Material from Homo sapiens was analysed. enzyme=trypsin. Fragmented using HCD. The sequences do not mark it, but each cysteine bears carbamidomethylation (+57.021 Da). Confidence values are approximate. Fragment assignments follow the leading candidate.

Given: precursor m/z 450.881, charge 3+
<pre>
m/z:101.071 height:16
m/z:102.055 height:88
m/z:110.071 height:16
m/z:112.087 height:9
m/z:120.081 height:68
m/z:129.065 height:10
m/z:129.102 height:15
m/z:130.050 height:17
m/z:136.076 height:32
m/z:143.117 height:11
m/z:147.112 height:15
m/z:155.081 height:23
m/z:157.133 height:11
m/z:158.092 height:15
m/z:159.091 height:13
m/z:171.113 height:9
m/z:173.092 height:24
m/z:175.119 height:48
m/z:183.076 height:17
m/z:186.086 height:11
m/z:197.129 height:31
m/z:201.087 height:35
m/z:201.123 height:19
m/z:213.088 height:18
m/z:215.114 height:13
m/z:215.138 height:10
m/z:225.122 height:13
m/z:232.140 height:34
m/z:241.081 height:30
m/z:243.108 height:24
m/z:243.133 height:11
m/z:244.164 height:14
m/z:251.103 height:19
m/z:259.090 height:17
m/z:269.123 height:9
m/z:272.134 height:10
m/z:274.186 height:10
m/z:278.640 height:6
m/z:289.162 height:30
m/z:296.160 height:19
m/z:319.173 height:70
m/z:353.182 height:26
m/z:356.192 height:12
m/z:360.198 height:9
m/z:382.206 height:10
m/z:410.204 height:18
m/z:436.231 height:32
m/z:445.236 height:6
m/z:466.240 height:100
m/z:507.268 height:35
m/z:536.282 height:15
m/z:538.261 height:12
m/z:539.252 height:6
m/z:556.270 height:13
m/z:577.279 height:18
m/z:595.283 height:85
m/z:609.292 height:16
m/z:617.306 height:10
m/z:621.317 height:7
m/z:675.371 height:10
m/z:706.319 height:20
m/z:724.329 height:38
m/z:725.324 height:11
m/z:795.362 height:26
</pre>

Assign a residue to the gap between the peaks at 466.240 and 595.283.
The two peaks differ by 129.043; this matches glutamate (E), residue mass 129.043.

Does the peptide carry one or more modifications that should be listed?
None to report.

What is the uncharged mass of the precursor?
Using (m/z − 1.00728) × 3, the mass is 1349.621 Da.

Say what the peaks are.
101.07 immonium Q
102.06 a1
112.09 immonium R-NH3
120.08 immonium F
143.12 internal-LG-CO
158.09 y1-NH3
171.11 internal-LG
173.09 a2
175.12 y1
183.08 b2-H2O
186.09 internal-GQ
201.09 b2
215.11 y2-NH3
232.14 y2
241.08 internal-EE-H2O
243.11 internal-GGQ
259.09 internal-EE
296.16 b3-H2O
319.17 y3
353.18 b4-H2O
356.19 internal-LGGQ
410.20 b5-H2O
466.24 y4
538.26 b6-H2O
556.27 b6
595.28 y5
706.32 y6-H2O
724.33 y6
795.36 y7

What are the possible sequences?
- EALGGQAEEFSGR	secure

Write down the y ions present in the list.
y1, y2, y3, y4, y5, y6 and y7.

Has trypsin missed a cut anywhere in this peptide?
None were missed.